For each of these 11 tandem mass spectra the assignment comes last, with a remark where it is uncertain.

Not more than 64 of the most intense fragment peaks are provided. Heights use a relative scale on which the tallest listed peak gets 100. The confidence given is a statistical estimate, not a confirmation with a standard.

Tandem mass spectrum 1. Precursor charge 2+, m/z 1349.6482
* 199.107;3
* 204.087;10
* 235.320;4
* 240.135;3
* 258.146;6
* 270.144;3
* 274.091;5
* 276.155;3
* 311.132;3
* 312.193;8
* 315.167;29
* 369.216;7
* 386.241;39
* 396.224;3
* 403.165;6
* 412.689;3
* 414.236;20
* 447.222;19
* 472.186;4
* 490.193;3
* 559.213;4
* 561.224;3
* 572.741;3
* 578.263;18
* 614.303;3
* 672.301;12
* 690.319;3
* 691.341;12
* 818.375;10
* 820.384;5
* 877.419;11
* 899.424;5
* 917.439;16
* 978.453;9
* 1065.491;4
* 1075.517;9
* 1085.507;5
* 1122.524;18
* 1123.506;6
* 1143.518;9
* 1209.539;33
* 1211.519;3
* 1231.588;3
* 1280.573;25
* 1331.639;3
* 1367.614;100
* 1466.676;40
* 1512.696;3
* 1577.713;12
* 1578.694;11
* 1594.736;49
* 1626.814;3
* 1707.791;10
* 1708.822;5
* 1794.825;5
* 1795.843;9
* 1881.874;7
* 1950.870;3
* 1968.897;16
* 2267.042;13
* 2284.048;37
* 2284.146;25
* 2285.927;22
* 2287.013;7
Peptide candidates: {"SGLGVPSMSSSIQVSASGSTGEIMGNEK via the M+1 peak": 0.99}
Mods: none
Order not shown by the fragments: S1-L3, P6-M8, G25-N26, E27-K28
Peak annotations: 240.135 [b3-H2O]; 258.146 [b3]; 276.155 [y2]; 315.167 [b4]; 386.241 [a5]; 396.224 [b5-H2O]; 403.165 [internal PSMS]; 414.236 [b5]; 447.222 [y4]; 490.193 [internal PSMSS]; 561.224 [y5-NH3]; 578.263 [y5]; 691.341 [y6]; 820.384 [y7]; 877.419 [y8]; 978.453 [y9]; 1065.491 [y10]; 1085.507 [y22-NH3++]; 1122.524 [y11]; 1209.539 [y12]; 1231.588 [b13]; 1280.573 [y13]; 1367.614 [y14]; 1466.676 [y15]; 1577.713 [y16-NH3]; 1594.736 [y16]; 1707.791 [y17]; 1794.825 [y18]; 1795.843 [y18 M+1]; 1881.874 [y19]; 1950.870 [y20-H2O]; 1968.897 [y20]; 2267.042 [y23-NH3]; 2284.048 [y23]

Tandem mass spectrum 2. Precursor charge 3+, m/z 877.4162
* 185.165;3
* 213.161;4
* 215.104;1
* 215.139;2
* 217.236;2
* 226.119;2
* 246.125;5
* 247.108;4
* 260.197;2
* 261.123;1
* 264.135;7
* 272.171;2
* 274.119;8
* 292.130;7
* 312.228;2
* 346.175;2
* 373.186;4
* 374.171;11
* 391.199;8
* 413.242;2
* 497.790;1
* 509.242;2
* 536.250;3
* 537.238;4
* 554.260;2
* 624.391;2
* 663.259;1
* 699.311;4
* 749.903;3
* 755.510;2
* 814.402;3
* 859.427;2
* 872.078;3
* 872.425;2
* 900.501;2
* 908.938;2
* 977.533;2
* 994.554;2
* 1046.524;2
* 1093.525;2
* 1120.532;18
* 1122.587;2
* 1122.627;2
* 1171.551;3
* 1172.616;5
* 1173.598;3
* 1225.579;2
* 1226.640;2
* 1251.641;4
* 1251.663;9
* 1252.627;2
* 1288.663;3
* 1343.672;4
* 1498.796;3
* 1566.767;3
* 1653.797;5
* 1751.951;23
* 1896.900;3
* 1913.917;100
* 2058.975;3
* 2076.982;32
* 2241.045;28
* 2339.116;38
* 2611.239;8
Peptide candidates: {"QYVYYPYSAEDEQPC(cam)LPVRPR": 0.99}
Mods: carbamidomethylation on C15
Specificity: one end was not made by the enzyme
Order not shown by the fragments: Q1-Y2, A9-D11, P14-L16, P17-R19, P20-R21
Peak annotations: 226.119 [internal QP]; 261.123 [internal YP]; 264.135 [a2]; 272.171 [y2]; 274.119 [b2-H2O]; 292.130 [b2]; 373.186 [b3-H2O]; 374.171 [b3-NH3]; 391.199 [b3]; 497.790 [y8++]; 536.250 [b4-H2O]; 537.238 [b4-NH3]; 554.260 [b4]; 624.391 [y5]; 663.259 [internal PYSAED]; 699.311 [b5-H2O]; 908.938 [y15++]; 977.533 [y8-NH3]; 994.554 [y8]; 1120.532 [y18++]; 1122.627 [y9]; 1251.663 [y10]; 1566.767 [y13]; 1653.797 [y14]; 1896.900 [y16-NH3]; 1913.917 [y16]; 2058.975 [y17-H2O]; 2076.982 [y17]; 2339.116 [y19]

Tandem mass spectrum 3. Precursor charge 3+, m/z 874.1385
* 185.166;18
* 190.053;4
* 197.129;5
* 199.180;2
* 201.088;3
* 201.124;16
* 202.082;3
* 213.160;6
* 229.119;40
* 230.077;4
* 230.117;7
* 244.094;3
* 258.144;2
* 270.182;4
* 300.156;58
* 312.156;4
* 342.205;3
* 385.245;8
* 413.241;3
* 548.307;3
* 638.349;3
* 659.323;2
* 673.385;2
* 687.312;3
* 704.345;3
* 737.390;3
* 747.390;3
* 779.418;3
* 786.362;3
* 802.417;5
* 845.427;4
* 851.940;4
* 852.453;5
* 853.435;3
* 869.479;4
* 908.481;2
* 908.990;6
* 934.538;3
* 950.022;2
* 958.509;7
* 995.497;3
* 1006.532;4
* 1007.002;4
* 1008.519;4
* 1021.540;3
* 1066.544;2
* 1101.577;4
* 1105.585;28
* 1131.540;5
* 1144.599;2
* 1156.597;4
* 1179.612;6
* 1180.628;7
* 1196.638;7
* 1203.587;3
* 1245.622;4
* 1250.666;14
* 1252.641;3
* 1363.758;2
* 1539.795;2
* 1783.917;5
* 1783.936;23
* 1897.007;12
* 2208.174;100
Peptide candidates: {"VEALPVDLPEH(cam)IASASFETLAVVR": 0.40}
Peak annotations: 197.129 [internal PV]; 201.088 [internal EA]; 201.124 [a2]; 229.119 [b2]; 270.182 [internal AVV]; 300.156 [b3]; 312.156 [internal PVD]; 385.245 [a4]; 413.241 [b4]; 673.385 [y13-H2O++]; 779.418 [y14++]; 908.481 [b17-H2O++]; 934.538 [b9]; 1006.532 [y18++]; 1196.638 [y22++]; 1250.666 [y12]; 1252.641 [y23-NH3++]; 1363.758 [y13]; 1783.936 [y16]; 1897.007 [y17]; 2208.174 [y20]

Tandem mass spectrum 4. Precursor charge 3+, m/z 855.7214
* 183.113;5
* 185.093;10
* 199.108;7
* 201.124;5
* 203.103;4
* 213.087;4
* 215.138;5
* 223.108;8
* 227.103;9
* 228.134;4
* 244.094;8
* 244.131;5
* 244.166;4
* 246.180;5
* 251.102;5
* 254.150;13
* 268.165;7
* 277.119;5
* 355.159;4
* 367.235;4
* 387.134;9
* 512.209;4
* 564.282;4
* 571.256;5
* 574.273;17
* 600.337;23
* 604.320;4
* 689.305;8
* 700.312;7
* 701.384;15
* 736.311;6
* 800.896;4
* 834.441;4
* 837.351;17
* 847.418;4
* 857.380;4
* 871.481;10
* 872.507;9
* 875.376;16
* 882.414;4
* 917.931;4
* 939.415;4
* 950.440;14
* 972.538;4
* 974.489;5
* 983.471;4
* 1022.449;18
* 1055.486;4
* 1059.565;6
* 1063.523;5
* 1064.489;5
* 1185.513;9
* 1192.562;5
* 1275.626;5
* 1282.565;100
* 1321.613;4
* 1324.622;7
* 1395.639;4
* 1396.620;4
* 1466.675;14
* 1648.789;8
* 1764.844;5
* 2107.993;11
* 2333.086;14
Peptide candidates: {"TDGFSLDTC(cam)RVM(ox)VNLMDESGNGK via the M+3 peak": 0.50}
Peak annotations: 223.108 [y5-NH3++]; 700.312 [b12++]; 736.311 [b7]; 837.351 [b8]; 950.440 [y9]

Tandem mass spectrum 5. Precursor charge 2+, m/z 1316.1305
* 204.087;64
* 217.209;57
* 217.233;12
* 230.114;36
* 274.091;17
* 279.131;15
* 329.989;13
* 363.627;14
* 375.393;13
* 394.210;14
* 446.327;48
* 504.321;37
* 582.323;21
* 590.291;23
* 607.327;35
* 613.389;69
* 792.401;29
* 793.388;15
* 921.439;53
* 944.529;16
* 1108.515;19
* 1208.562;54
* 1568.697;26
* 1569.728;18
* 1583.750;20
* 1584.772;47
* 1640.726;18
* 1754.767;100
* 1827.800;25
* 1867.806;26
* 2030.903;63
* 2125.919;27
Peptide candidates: {"TQLGSIYIDASC(cam)LTWEGQQFQGK via the M+1 peak": 0.90}
Mods: carbamidomethylation on C12
Source protein: Nuclear transport factor 2 isoform X1 (nutf2, A0AC58HTA0)
Taxon: Danio rerio
Order not shown by the fragments: T1-Q2, L3-I6, Y7-I8, D9-A10, S11-L13, T14-W15, G17-Q18, Q19-K23
Peak annotations: 230.114 [b2]; 582.323 [b6-H2O]; 590.291 [y5-NH3]; 607.327 [y5]; 792.401 [y7]; 921.439 [y8]; 1208.562 [y10]; 1568.697 [y13]; 1754.767 [y15]; 2030.903 [y17]

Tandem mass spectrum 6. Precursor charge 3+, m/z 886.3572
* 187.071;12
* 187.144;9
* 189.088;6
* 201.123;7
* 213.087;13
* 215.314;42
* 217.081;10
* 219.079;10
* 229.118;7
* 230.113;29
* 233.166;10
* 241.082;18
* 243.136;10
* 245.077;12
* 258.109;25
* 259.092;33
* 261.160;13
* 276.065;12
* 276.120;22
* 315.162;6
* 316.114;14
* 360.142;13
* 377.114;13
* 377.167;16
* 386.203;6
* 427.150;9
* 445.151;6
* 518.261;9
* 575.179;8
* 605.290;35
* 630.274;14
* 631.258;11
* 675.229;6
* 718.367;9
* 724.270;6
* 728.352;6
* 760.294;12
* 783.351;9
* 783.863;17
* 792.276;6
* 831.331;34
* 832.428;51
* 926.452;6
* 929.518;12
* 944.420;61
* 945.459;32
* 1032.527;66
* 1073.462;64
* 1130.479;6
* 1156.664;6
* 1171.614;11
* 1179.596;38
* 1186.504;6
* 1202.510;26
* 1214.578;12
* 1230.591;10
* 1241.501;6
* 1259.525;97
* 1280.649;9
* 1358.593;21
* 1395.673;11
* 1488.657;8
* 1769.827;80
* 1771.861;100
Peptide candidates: {"KEEEDEALEEGVEAEDESMETQE via the M+2 peak": 0.99}
Mods: none
Source protein: Interleukin enhancer-binding factor 2 homolog (ilf2, Q6NZ06)
Taxon: Danio rerio
Order not shown by the fragments: K1-D5, E13-E17, S18-E20, Q22-E23
Peak annotations: 258.109 [y2-H2O]; 259.092 [y2-NH3]; 276.120 [y2]; 316.114 [internal DEA]; 360.142 [y3-NH3]; 377.167 [y3]; 630.274 [b11++]; 631.258 [b5]; 724.270 [y6]; 760.294 [b6]; 831.331 [b7]; 944.420 [b8]; 1073.462 [b9]; 1202.510 [b10]; 1241.501 [b11-H2O]; 1259.525 [b11]; 1358.593 [b12]

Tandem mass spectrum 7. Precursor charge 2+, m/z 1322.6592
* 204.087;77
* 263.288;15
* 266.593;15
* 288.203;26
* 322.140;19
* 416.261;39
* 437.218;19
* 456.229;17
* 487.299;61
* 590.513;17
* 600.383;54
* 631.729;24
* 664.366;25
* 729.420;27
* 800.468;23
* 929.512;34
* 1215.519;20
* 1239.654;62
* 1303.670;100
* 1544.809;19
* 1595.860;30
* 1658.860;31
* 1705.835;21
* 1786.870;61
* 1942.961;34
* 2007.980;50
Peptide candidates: {"YSAMLAGYQNQINM(ox)LEAELAQLR via the M+1 peak": 0.50, "YSAMLAGYQ(deam)NQINM(ox)LEAELAQLR": 0.30, "YSAMLAGYQN(deam)QINM(ox)LEAELAQLR": 0.10}
The 1 Da shift has two readings: isotope or deamidation.
Source protein: Keratin 94 (krt94, Q05AL9)
Taxon: Danio rerio
Peak annotations under the best match: 288.203 [y2]; 322.140 [b3]; 416.261 [y3]; 487.299 [y4]; 600.383 [y5]; 729.420 [y6]; 800.468 [y7]; 929.512 [y8]; 1303.670 [y11]; 1544.809 [y13]; 1658.860 [y14]

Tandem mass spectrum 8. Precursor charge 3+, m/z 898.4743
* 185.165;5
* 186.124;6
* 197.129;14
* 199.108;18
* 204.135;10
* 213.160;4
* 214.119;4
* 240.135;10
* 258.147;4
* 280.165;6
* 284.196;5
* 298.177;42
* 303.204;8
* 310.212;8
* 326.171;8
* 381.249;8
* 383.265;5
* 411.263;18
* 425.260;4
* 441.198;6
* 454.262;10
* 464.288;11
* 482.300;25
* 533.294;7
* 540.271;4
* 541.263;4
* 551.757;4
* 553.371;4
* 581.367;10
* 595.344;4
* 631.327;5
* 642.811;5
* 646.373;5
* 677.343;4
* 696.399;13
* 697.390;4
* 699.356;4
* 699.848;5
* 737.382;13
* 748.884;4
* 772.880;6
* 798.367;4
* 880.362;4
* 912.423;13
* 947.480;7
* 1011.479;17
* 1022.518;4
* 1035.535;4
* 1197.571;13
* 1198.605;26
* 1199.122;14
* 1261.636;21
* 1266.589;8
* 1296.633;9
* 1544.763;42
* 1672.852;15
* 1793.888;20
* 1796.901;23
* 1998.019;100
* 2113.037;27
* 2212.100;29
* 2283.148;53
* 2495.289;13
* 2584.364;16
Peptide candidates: {"TPVLAVDPVEKPGEPENFQITEVGK": 0.75}
Peak annotations: 185.165 [internal VL-CO]; 186.124 [y2-H2O]; 197.129 [internal PV]; 199.108 [b2]; 204.135 [y2]; 213.160 [internal VL]; 258.147 [y5-H2O++]; 280.165 [b3-H2O]; 284.196 [internal VLA]; 298.177 [b3]; 303.204 [y3]; 310.212 [internal PVL]; 326.171 [internal PVE]; 381.249 [internal PVLA]; 383.265 [a4]; 411.263 [b4]; 441.198 [internal DPVE]; 464.288 [b5-H2O]; 482.300 [b5]; 533.294 [y5]; 553.371 [a6]; 581.367 [b6]; 595.344 [internal PVLAVD]; 631.327 [y11++]; 646.373 [y6]; 696.399 [b7]; 772.880 [y14++]; 1035.535 [y9]; 1198.605 [y22++]; 1261.636 [y11]; 1544.763 [y14]; 1672.852 [y15]; 1998.019 [y18]; 2113.037 [y19]; 2212.100 [y20]; 2283.148 [y21]; 2495.289 [y23]

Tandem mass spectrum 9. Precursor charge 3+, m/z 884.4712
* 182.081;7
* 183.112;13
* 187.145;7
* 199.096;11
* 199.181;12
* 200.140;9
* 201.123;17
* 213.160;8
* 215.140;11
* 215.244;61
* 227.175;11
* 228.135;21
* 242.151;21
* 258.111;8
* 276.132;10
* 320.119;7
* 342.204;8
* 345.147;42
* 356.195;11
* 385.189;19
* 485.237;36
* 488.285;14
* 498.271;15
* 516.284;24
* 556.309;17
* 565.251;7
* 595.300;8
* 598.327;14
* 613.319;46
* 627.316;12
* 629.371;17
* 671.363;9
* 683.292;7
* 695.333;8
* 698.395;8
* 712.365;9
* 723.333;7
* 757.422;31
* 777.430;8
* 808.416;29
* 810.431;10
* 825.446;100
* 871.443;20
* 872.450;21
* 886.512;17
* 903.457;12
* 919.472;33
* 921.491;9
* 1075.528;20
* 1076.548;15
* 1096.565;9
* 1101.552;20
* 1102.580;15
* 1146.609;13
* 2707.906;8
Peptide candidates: {"NLQEINLPSSLIDLPGFTILQYY": 0.90}
Mods: none
Source protein: Apolipoprotein Bb, tandem duplicate 1 isoform X1 (apobb.1, A0A8M2B7H0)
Taxon: Danio rerio
Specificity: one end was not made by the enzyme
Order not shown by the fragments: N1-L2, P8-S10, L11-L14, P15-Q21
Peak annotations: 182.081 [y1]; 200.140 [a2]; 228.135 [b2]; 342.204 [internal LID]; 345.147 [y2]; 356.195 [b3]; 485.237 [b4]; 516.284 [internal PGFTI]; 598.327 [b5]; 613.319 [internal PSSLID]; 629.371 [internal PGFTIL]; 695.333 [b6-NH3]; 712.365 [b6]; 808.416 [b7-NH3]; 825.446 [b7]; 1096.565 [b10]; 1101.552 [y9]

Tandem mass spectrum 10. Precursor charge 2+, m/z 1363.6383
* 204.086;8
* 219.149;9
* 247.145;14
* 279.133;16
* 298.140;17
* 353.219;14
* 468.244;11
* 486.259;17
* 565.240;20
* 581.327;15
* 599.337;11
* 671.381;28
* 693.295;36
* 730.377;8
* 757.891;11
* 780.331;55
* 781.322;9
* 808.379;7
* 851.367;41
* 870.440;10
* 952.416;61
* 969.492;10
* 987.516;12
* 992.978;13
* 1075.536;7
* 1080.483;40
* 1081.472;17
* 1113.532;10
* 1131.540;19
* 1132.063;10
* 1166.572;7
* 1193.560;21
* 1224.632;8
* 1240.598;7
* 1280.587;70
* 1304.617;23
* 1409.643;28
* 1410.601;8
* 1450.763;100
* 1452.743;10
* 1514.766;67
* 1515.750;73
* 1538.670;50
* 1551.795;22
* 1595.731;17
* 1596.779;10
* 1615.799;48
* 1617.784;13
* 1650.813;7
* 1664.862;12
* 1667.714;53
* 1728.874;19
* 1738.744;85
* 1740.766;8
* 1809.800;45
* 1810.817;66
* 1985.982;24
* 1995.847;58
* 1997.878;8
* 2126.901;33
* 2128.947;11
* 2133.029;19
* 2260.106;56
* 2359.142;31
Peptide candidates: {"DSILGLMWAAEEESLQTASGAC(cam)TER via the M+1 peak": 0.85}
Mods: carbamidomethylation on C22
Order not shown by the fragments: D1-G5, G20-A21, C22-R25
Peak annotations: 298.140 [b3-H2O]; 468.244 [b5-H2O]; 486.259 [b5]; 565.240 [y4]; 581.327 [b6-H2O]; 599.337 [b6]; 693.295 [y6]; 730.377 [b7]; 780.331 [y7]; 851.367 [y8]; 952.416 [y9]; 969.492 [b9-H2O]; 987.516 [b9]; 1080.483 [y10]; 1193.560 [y11]; 1280.587 [y12]; 1409.643 [y13]; 1538.670 [y14]; 1667.714 [y15]; 1738.744 [y16]; 1809.800 [y17]; 1810.817 [y17 M+1]; 1995.847 [y18]; 2126.901 [y19]

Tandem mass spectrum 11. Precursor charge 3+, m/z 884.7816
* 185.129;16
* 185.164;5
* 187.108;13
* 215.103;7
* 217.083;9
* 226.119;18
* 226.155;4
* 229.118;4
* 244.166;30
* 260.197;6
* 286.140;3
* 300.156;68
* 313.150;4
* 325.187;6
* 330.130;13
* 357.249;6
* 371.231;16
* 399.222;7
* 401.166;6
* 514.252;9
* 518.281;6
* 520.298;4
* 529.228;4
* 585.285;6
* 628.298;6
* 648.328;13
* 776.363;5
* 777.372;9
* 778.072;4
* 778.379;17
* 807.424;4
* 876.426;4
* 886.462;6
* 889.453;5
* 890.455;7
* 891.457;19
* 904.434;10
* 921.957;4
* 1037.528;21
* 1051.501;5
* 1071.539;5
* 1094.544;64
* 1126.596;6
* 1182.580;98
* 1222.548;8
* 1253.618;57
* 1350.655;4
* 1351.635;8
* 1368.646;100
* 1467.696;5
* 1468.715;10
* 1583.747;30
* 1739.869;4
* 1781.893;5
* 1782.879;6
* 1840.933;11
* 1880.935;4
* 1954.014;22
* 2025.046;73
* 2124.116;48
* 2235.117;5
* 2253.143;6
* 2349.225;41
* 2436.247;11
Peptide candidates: {"TDSPQVALTRPGETQTYTWYLPK": 0.75}
Peak annotations: 185.129 [internal AL]; 217.083 [b2]; 226.119 [internal PQ]; 226.155 [y2-H2O]; 244.166 [y2]; 313.150 [internal SPQ]; 325.187 [internal PQV]; 357.249 [y3]; 401.166 [b4]; 529.228 [b5]; 628.298 [b6]; 807.424 [y6]; 1071.539 [y8]; 1126.596 [y19++]; 1182.580 [y9-NH3]; 1253.618 [b22++]; 1468.715 [y12-H2O]; 1583.747 [y13]; 1739.869 [y14]; 1840.933 [y15]; 1954.014 [y16]; 2025.046 [y17]; 2124.116 [y18]; 2235.117 [y19-NH3]; 2349.225 [y20]; 2436.247 [y21]

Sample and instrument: organism=Danio rerio. Protease: trypsin. Recorded on Q Exactive HF. Multiply charged fragments may be listed at their singly charged m/z, since the data were charge-deconvoluted.